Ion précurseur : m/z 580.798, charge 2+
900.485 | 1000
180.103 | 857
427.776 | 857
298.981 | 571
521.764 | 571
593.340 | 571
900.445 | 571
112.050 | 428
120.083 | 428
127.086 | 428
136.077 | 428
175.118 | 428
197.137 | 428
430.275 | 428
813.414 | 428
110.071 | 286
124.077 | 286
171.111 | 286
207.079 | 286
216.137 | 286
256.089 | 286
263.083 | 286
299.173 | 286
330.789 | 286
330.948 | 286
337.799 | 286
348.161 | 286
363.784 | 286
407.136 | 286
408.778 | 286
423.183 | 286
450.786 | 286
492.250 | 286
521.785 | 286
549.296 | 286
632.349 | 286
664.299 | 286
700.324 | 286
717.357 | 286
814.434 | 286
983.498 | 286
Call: LM[Oxidation]SGYYLAAR
Confidence: very strong
Modified residues: oxidation on M2 | Chemical formula: C52H81N13O15S | Calculated monoisotopic mass: 1159.5696 Da | Explained intensity: 20% | Cleavages seen: 5 of 9 | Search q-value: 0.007 | Neutral mass: 1159.581 Da | Residues whose order the peaks leave open: L1-M2, G4-Y5, L7-A9
Ion assignments:
593.340 → y5
900.445 → y8
136.077 → Y immonium
175.118 → y1
430.275 → y4
813.414 → y7
348.161 → b3

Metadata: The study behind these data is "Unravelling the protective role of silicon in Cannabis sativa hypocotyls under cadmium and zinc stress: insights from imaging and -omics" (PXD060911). The specimen is from Cannabis sativa. The study asks how cadmium and zinc stress affect bast fibre formation in young hemp hypocotyls, and whether silicon protects against them. Plants were grown as control, silicon alone, cadmium, cadmium plus silicon, zinc, and zinc plus silicon, with 4 biological replicates each. Hypocotyl cell wall proteins were extracted in fractions and analysed by proteomics alongside microscopy. The sample: material: hypocotyl; treatment: cadmium + silicon. Digestion enzyme: trypsin. Instrument used: TripleTOF 6600. Fragmentation used: CID.